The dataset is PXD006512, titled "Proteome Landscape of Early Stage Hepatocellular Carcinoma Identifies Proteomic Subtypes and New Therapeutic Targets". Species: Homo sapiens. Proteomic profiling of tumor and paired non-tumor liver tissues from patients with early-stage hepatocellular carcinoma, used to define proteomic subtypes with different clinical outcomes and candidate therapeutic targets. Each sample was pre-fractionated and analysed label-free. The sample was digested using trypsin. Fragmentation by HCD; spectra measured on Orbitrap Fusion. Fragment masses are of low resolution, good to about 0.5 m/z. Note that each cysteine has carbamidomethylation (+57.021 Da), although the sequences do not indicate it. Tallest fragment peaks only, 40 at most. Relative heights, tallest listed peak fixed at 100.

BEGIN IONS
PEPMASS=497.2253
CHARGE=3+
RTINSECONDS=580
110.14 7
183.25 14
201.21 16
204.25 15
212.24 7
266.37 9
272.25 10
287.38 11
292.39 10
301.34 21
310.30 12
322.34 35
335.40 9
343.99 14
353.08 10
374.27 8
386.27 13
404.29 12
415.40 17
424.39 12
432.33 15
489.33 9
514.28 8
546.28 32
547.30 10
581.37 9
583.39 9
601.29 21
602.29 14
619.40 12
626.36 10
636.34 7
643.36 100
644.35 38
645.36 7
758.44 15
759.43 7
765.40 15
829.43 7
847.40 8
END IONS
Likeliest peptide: EHHQSLDPNCPR (prob. 99%)
Elemental formula: C60H92N22O21S
Intensity explained: 59%
Source protein: Cytochrome P450 2E1 (CYP2E1, P05181)
Residues: 252-263
Precursor neutral mass: 1488.654 Da
Peaks accounted for: imm. H (110.14) | y2 (272.25) | b5^2 (310.30) | y5^2 (322.34) | b3-H2O (386.27) | b3 (404.29) | b7^2 (424.39) | y3 (432.33) | b4-H2O (514.28) | y4 (546.28) | y4 13C (547.30) | b5 (619.40) | y5-NH3 (626.36) | y5 (643.36) | y5 13C (644.35) | y6 (758.44) | y6 13C (759.43) | b7-H2O (829.43) | b7 (847.40)